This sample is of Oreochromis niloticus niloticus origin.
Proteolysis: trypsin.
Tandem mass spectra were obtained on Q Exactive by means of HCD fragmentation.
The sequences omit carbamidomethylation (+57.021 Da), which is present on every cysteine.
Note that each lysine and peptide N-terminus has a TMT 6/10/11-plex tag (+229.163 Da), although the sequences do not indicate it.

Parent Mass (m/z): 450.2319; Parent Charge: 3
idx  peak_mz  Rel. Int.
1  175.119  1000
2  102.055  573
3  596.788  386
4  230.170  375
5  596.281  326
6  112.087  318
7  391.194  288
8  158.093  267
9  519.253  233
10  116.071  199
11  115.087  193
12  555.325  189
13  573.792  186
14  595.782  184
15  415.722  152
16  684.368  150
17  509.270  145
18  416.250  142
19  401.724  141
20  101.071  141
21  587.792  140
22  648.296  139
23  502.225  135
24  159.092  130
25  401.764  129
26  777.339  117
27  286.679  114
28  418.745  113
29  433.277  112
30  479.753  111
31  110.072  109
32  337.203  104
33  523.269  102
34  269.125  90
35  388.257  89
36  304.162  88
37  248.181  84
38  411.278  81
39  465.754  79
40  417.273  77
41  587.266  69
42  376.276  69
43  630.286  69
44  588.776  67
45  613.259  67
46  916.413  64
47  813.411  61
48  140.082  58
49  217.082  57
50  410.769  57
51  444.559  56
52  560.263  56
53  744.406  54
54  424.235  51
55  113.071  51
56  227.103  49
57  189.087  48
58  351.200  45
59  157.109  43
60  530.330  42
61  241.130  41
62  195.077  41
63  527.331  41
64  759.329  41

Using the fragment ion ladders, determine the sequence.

The neutral mass calculated from the precursor m/z 450.2319 and charge 3+ is 1347.674 Da.

Beginning at water plus a proton (19.018), read the y ions from the C-terminus:
y1 175.119: +156.101 = R
y2 304.162: +129.043 = E
y3 391.194: +87.032 = S
y4 519.253: +128.059 = Q
y5 648.296: +129.043 = E
y6 777.339: +129.043 = E
Whole peptide (MH+) minus the last y ion: 571.34 = a mass that would fit R + W, after taking off the terminal +229.16

That gives [gap 571.34]EEQSER; these steps do not settle the rest.

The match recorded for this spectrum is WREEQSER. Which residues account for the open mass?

- (tmt)-WR: calculated 571.343, observed 571.34
Its calculated mass is 1347.673 Da, and the precursor gives 1347.674.

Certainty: secure, 99%
What each peak is: 175.119 = y1 +R | 304.162 = y2 +E | 391.194 = y3 +S | 519.253 = y4 +Q | 648.296 = y5 +E | 777.339 = y6 +E | 416.250 = b1 +W | 286.679 = b2 2+ +R | 351.200 = b3 2+ +E | 415.722 = b4 2+ +E | 479.753 = b5 2+ +Q | 523.269 = b6 2+ +S | 587.792 = b7 2+ +E | 157.109 = y1-H2O | 158.093 = y1-NH3 | 502.225 = y4-NH3 | 630.286 = y5-H2O | 759.329 = y6-H2O | 916.413 = y7-NH3 | 555.325 = b2-NH3 | 684.368 = b3-NH3 | 813.411 = b4-NH3 | 388.257 = a1 | 444.559 = prec-NH3 3+ | 189.087 = internal-SE-CO | 217.082 = internal-SE | 101.071 = Q immonium | 102.055 = E immonium | 112.087 = R-NH3 immonium | 159.092 = W immonium | 230.170 = intact tag